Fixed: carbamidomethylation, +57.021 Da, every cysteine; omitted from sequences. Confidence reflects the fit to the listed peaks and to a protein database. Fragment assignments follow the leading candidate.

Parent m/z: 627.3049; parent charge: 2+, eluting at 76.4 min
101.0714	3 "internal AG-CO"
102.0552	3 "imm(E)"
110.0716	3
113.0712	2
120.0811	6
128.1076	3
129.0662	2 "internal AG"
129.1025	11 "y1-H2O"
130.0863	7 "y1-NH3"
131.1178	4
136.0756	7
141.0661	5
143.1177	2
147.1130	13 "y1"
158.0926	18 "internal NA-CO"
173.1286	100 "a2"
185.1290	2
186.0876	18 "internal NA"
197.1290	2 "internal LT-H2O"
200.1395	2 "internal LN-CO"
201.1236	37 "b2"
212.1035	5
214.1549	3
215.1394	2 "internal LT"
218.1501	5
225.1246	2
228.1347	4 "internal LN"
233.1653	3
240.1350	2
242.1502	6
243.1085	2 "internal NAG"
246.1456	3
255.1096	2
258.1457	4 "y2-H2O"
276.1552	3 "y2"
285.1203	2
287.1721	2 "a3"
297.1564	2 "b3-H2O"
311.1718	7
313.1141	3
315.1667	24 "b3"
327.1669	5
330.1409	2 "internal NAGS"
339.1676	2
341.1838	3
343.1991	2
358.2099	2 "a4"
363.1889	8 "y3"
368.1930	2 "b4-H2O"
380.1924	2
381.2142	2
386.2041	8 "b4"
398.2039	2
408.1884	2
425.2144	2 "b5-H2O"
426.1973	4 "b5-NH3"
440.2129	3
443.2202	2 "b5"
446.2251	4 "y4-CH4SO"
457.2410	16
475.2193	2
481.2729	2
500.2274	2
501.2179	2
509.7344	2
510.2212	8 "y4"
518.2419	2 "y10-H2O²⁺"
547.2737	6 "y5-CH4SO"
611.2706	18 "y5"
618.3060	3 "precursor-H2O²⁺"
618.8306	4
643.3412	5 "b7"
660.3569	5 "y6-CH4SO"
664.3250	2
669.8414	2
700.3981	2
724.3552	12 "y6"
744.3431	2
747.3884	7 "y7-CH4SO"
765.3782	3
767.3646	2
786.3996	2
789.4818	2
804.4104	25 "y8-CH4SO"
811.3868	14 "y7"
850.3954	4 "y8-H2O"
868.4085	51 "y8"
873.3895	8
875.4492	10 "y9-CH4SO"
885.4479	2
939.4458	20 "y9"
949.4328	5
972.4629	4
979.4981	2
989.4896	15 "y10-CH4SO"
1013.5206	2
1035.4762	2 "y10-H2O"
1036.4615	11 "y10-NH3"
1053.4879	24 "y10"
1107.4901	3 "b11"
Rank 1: SLNAGSLTM(ox)SEK
Certainty: firm
Modifications: oxidation on M9 | Theoretical neutral mass: 1252.5969 Da | Mass error: -1.3 ppm | Intensity explained: 77% | Bonds covered: 10 of 11 | Protein match: UTP--glucose-1-phosphate uridylyltransferase (UGP2, Q16851) | Protein's organism: Homo sapiens | Neutral mass: 1252.595 Da | Residues whose order the peaks leave open: S1-L2

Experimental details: The biological material was derived from Homo sapiens. Sample details: method: Q Exactive, LC-MS/MS. Acquired with HCD fragmentation.